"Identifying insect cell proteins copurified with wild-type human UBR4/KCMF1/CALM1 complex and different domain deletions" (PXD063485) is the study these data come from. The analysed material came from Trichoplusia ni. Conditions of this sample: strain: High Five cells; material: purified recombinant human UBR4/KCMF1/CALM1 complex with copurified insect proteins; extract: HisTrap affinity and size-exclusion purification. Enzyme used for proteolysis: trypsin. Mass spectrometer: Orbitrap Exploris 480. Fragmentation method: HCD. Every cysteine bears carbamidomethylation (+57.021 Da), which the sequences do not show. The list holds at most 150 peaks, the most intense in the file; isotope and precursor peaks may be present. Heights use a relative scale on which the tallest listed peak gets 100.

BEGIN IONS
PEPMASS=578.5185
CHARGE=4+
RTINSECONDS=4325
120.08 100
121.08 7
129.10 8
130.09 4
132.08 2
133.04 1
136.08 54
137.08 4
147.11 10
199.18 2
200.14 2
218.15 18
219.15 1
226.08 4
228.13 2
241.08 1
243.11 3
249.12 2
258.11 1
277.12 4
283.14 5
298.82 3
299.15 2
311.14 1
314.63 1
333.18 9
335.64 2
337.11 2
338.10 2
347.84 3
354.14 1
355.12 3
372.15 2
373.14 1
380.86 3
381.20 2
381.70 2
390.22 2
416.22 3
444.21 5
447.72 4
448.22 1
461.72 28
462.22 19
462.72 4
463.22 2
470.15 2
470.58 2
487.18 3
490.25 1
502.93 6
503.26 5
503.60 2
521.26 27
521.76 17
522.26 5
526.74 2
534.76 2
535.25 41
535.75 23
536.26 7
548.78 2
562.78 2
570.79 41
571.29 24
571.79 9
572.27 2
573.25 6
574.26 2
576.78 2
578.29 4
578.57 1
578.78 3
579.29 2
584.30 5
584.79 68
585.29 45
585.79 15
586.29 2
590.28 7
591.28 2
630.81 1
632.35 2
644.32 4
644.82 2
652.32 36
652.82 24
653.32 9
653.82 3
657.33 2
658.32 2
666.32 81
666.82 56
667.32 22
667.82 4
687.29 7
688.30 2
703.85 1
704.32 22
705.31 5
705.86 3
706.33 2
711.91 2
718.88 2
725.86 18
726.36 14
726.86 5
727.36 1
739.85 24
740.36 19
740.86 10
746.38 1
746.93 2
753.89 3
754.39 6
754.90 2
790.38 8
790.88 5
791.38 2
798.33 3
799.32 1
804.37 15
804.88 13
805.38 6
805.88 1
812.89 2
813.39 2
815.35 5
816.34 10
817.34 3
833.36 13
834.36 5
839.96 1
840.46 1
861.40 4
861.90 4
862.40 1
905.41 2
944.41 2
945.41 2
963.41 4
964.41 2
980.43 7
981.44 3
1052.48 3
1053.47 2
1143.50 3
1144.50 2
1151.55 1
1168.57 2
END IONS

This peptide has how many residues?
A total of 19 residues.

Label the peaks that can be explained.
m/z 120.08: imm F
m/z 121.08: imm F 13C
m/z 129.10: y1-H2O
m/z 130.09: y1-NH3
m/z 133.04: imm C(cam)
m/z 136.08: imm Y
m/z 137.08: imm Y 13C
m/z 147.11: y1
m/z 200.14: y2-H2O
m/z 218.15: y2
m/z 219.15: y2 13C
m/z 243.11: internal NQ
m/z 249.12: internal FE-CO
m/z 258.11: internal QE
m/z 277.12: internal FE
m/z 283.14: internal YF-CO
m/z 311.14: internal YF
m/z 333.18: y3
m/z 354.14: internal ENQ-H2O
m/z 355.12: internal QED-H2O
m/z 372.15: internal ENQ
m/z 373.14: internal QED
m/z 381.70: b7^2
m/z 444.21: y4-H2O
m/z 461.72: b8^2
m/z 462.22: b8^2 13C
m/z 462.72: b8^2 13C2
m/z 463.22: b8^2 13C3
m/z 487.18: internal NQED
m/z 526.74: b9-NH3^2
m/z 535.25: b9^2
m/z 535.75: b9^2 13C
m/z 536.26: b9^2 13C2
m/z 572.27: y5-H2O
m/z 573.25: y5-NH3
m/z 574.26: y5-NH3 13C
m/z 584.79: b10^2
m/z 585.29: b10^2 13C
m/z 585.79: b10^2 13C2
m/z 586.29: b10^2 13C3
m/z 590.28: y5
m/z 591.28: y5 13C
m/z 666.32: b11^2
m/z 666.82: b11^2 13C
m/z 667.32: b11^2 13C2
m/z 667.82: b11^2 13C3
m/z 687.29: y6-NH3
m/z 688.30: y6-NH3 13C
m/z 704.32: y6
m/z 739.85: b12^2
m/z 740.36: b12^2 13C
m/z 740.86: b12^2 13C2
m/z 804.37: b13^2
m/z 804.88: b13^2 13C
m/z 805.38: b13^2 13C2
m/z 805.88: b13^2 13C3
m/z 815.35: y7-H2O
m/z 816.34: y7-NH3
m/z 817.34: y7-NH3 13C
m/z 833.36: y7
m/z 834.36: y7 13C
m/z 861.40: b14^2
m/z 861.90: b14^2 13C
m/z 862.40: b14^2 13C2
m/z 905.41: b8-NH3
m/z 963.41: y8-NH3
m/z 964.41: y8-NH3 13C
m/z 980.43: y8
m/z 981.44: y8 13C
m/z 1052.48: b9-NH3
m/z 1053.47: b9-NH3 13C
m/z 1143.50: y9
m/z 1144.50: y9 13C
m/z 1151.55: b10-NH3
m/z 1168.57: b10

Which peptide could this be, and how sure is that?
TGRSRGFCFVYFENQEDAK (prob. 99%)

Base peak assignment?
Ion imm F is the peak at m/z 120.08: the immonium ion of phenylalanine.